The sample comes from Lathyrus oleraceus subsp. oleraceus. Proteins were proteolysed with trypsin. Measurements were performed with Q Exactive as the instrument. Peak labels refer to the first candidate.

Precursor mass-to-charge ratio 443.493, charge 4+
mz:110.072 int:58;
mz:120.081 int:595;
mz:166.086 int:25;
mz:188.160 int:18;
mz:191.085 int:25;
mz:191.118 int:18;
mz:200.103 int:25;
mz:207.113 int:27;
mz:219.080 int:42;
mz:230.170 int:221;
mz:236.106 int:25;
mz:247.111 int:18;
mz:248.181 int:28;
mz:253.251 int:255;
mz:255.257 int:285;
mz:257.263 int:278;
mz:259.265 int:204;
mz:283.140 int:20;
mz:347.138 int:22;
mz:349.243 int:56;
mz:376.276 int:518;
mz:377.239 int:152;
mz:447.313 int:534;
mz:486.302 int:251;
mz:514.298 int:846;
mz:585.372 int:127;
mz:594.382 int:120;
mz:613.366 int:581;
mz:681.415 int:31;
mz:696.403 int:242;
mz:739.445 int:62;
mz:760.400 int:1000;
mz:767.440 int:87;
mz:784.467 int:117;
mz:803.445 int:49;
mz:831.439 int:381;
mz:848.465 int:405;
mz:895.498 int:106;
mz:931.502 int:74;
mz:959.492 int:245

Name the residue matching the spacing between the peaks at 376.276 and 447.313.
The gap comes to 71.037. The residue that fits is alanine (A), residue mass 71.037.

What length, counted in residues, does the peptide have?
11 amino acid residues.

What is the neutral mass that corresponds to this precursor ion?
In daltons, 1769.943, from (m/z − 1.00728) × 4.

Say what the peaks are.
H immonium (110.072) | F immonium (120.081) | int(M[Oxidation]A-CO) (191.085) | int(AQ) (200.103) | int(M[Oxidation]A) (219.080) | intact tag (230.170) | int(VM[Oxidation]) (247.111) | int(M[Oxidation]AQ) (347.138) | a(1)+ (349.243) | y(1)+ (376.276) | b(1)+ (377.239) | y(2)+ (447.313) | a(2)+ (486.302) | b(2)+ (514.298) | a(3)+ (585.372) | y(3)+ (594.382) | b(3)+ (613.366) | y(4)+ (681.415) | b(4)-CH4SO+ (696.403) | b(4)+ (760.400) | b(5)-CH4SO+ (767.440) | a(5)+ (803.445) | b(5)+ (831.439) | b(6)-CH4SO+ (895.498) | a(6)+ (931.502) | b(6)+ (959.492)

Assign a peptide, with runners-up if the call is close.
[TMT6plex]-FHVM[Oxidation]AQMSFAK[TMT6plex], 0.99

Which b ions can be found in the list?
b1, b2, b3, b4, b5 and b6.

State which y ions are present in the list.
y1, y2, y3 and y4.

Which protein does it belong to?
Cupin type-1 domain-containing protein (KIW84_024656, A0A9D5BCZ9, Pisum sativum), residues 341 to 351.